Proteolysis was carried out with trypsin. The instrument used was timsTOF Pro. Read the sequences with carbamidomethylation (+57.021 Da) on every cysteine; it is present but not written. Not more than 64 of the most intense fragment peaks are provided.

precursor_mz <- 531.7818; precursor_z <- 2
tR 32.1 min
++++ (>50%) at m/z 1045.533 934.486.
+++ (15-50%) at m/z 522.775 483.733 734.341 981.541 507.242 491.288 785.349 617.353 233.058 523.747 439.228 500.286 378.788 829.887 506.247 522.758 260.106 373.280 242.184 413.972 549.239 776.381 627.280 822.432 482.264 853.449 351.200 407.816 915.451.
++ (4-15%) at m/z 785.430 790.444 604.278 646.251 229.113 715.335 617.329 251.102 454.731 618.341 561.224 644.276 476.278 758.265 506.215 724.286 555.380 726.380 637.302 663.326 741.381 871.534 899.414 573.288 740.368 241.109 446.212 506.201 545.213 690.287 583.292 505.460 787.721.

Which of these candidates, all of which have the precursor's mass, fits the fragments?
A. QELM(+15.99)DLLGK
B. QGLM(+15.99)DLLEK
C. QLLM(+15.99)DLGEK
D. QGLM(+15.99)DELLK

Answer: D, QGLM(+15.99)DELLK. How many b and y ions match? 1 for A, 4 for B, 1 for C and 6 for D.

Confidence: fairly confident, 95%
Annotated peaks:
  373.280 y3
  617.353 y5
  934.486 y8
  446.212 b4
  561.224 b5
  690.287 b6
  242.184 y2-H2O
  785.349 b7-H2O
  899.414 b8-NH3
  522.775 precursor-H2O++